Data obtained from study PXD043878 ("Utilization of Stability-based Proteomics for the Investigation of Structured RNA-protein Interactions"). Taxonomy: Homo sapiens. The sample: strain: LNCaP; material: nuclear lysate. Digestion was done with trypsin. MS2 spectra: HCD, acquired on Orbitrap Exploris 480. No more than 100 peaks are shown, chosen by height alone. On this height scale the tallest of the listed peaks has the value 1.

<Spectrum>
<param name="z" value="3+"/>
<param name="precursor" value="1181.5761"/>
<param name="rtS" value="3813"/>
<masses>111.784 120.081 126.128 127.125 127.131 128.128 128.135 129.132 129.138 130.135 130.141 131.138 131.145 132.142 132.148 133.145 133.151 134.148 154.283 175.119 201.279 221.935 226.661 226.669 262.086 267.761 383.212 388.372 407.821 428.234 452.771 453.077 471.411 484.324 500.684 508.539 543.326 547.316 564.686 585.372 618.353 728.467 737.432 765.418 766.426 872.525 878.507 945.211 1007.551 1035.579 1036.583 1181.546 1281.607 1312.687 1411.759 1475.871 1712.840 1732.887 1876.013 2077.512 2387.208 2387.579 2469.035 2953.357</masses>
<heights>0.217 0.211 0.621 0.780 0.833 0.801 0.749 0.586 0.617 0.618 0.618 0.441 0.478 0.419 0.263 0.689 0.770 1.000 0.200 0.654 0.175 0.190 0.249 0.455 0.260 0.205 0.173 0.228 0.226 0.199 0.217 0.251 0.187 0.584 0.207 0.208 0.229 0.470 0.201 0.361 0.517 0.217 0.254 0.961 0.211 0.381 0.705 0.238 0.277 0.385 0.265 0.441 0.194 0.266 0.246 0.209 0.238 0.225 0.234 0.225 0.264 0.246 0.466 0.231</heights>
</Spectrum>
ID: [TMTpro]-NQAFIEM[Oxidation]NTEEAANTM[Oxidation]VNYYTSVTPVLR
Posterior probability: 90%
Alternative assignments: none close
Formula: C147[13C]7H241N37[15N]2O52S2
Calculated monoisotopic mass: 3541.7030 Da
Precursor mass error: +1.0 ppm
Matched intensity: 70%
Backbone bonds with an ion: 12 of 27
From protein: Polypyrimidine tract-binding protein 1 (PTBP1, P26599)
Position in protein: 95-122
Assignments:
120.081  imm. F
126.128  tag reporter
127.125  tag reporter
127.131  tag reporter
128.128  tag reporter
128.135  tag reporter
129.132  tag reporter
129.138  tag reporter
130.135  tag reporter
130.141  tag reporter
131.138  tag reporter
131.145  tag reporter
132.142  tag reporter
132.148  tag reporter
133.145  tag reporter
133.151  tag reporter
134.148  tag reporter
175.119  y1
262.086  int. M[Oxidation]N
484.324  y4
547.316  b2
585.372  y5
618.353  b3
737.432  a4
765.418  b4
766.426  b4 13C
872.525  y8
878.507  b5
1007.551  b6
1035.579  y9
1036.583  y9 13C
1312.687  y11
1411.759  y12